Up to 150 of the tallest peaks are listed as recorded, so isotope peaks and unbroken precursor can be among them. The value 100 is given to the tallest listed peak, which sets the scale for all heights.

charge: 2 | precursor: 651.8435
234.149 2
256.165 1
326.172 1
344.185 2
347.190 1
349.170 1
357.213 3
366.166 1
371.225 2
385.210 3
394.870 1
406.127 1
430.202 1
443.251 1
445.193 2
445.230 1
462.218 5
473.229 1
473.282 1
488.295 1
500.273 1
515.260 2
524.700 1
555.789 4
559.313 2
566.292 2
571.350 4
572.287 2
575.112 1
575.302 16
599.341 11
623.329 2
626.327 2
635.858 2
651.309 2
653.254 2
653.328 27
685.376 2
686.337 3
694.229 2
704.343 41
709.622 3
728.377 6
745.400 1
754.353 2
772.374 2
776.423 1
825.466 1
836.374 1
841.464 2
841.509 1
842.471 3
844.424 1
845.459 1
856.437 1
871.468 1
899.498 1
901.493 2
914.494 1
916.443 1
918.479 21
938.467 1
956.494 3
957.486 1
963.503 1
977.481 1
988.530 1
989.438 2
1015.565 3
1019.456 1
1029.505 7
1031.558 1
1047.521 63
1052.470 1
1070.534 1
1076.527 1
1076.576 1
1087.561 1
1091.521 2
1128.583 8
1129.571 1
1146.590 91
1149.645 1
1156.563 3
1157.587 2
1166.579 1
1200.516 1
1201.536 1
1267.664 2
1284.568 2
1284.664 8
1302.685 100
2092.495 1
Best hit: GVVEK[hydroxyisobutyryl]ELDAEK [very likely, 90%]
Modifications: hydroxyisobutyrylation on K5 | Theoretical neutral mass: 1301.6715 Da | Backbone bonds with an ion: 9 of 10 | Protein's organism: Mus musculus | Order taken from the database: A9-E10
Explained peaks:
| m/z | ion |
|---|---|
| 256.17 | b3 |
| 347.19 | y3 |
| 357.21 | a4 |
| 385.21 | b4 |
| 443.25 | VEK[hydroxyisobutyryl] internal |
| 445.19 | y4-NH3 |
| 462.22 | y4 |
| 515.26 | y8-H2O(2+) |
| 572.29 | VEK[hydroxyisobutyryl]E internal |
| 575.30 | y5 |
| 599.34 | b5 |
| 623.33 | y10(2+) |
| 686.34 | y6-H2O |
| 704.34 | y6 |
| 728.38 | b6 |
| 841.46 | b7 |
| 918.48 | y7 |
| 938.47 | b8-H2O |
| 956.49 | b8 |
| 1029.51 | y8-H2O |
| 1047.52 | y8 |
| 1128.58 | y9-H2O |
| 1129.57 | y9-NH3 |
| 1146.59 | y9 |
| 1156.56 | b10 |

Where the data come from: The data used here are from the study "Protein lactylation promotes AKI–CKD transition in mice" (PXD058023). Species: Mus musculus. Kidney tissue ground in liquid nitrogen and lysed in 8 M urea with deacetylase inhibitors (NAM, TSA). Proteins reduced with DTT, alkylated with iodoacetamide and digested with trypsin. Lactyl-lysine peptides enriched, analysed by LC-MS/MS on a timsTOF Pro. Experimental condition: material: kidney. Proteins were subjected to digestion with trypsin. The peptides were measured on timsTOF Pro. Fragment peaks have been charge-reduced to 1+ wherever their charge could be determined.